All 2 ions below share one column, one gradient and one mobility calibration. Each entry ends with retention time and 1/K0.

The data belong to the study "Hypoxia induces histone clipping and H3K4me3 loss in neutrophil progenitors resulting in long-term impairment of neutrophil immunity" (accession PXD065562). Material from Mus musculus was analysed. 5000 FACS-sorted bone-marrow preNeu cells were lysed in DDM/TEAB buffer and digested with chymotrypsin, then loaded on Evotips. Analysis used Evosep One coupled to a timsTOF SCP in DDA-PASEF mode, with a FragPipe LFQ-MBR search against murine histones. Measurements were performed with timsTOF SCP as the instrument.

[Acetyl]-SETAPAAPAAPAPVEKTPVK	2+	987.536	16.9	1.231
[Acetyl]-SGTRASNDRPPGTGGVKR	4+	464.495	11.6	0.827